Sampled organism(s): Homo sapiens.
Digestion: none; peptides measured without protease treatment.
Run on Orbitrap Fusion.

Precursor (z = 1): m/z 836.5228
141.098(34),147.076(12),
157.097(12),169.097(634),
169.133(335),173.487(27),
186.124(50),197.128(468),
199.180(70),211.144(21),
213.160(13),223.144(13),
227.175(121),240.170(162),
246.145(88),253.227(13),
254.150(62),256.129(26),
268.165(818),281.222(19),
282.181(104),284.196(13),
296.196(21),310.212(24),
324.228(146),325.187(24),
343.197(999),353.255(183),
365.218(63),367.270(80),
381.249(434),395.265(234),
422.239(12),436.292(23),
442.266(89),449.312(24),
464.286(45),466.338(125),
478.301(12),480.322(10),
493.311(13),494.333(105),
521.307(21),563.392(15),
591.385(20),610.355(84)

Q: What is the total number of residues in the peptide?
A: 9 amino acid residues.

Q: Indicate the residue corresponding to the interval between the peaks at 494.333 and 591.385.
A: The residue mass of proline (P) is 97.053, which matches the gap of 97.052.

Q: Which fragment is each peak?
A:
147.076: y2 +GA
246.145: y3 +V
343.197: y4 +P
442.266: y5 +V
610.355: y7 +PA
227.175: b2 +LL
324.228: b3 +P
395.265: b4 +A
494.333: b5 +V
591.385: b6 +P
325.187: y4-H2O
199.180: a2
367.270: a4
466.338: a5
563.392: a6
254.150: PVG internal
268.165: PAV internal
282.181: LPA internal
296.196: VPV internal
365.218: PAVP internal
381.249: LPAV internal
464.286: PAVPV internal
521.307: PAVPVG internal

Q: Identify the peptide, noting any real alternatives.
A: LLPAVPVGA (confidence 99%)

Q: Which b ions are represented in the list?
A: b2, b3, b4, b5 and b6.